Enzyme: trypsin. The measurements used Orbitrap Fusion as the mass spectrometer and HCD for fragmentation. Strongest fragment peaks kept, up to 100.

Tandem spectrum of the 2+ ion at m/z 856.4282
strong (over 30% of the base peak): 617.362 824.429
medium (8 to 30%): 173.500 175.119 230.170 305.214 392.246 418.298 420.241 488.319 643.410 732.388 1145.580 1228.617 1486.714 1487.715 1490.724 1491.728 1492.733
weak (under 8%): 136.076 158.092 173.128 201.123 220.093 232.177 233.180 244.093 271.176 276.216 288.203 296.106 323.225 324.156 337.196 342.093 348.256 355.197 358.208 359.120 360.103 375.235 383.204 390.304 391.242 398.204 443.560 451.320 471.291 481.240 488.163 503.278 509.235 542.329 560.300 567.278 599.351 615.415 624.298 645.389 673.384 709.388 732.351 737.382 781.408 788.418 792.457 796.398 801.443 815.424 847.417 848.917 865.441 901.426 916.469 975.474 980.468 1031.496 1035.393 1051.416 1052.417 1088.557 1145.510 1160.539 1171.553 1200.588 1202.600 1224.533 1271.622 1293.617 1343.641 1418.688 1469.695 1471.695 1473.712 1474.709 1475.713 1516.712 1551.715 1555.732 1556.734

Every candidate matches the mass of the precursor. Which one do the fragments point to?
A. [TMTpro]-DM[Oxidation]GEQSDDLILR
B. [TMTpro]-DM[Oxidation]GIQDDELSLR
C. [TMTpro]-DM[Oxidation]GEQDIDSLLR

Candidate B: [TMTpro]-DM[Oxidation]GIQDDELSLR.

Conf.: 0.99
Marked peaks: 175.119 = y1; 288.203 = y2; 375.235 = y3; 488.319 = y4; 617.362 = y5; 732.388 = y6; 847.417 = y7; 975.474 = y8; 1088.557 = y9; 1145.580 = y10; 420.241 = b1; 567.278 = b2; 624.298 = b3; 737.382 = b4; 865.441 = b5; 980.468 = b6; 1224.533 = b8; 158.092 = y1-NH3; 271.176 = y2-NH3; 358.208 = y3-NH3; 471.291 = y4-NH3; 599.351 = y5-H2O; 1228.617 = y11-CH4SO; 503.278 = b2-CH4SO; 560.300 = b3-CH4SO; 673.384 = b4-CH4SO; 801.443 = b5-CH4SO; 916.469 = b6-CH4SO; 1031.496 = b7-CH4SO; 1160.539 = b8-CH4SO; 392.246 = a1; 709.388 = a4; 824.429 = parent-CH4SO++; 342.093 = int(DDE-H2O); 359.120 = int(QDD); 360.103 = int(DDE); 488.163 = int(QDDE); 305.214 = whole tag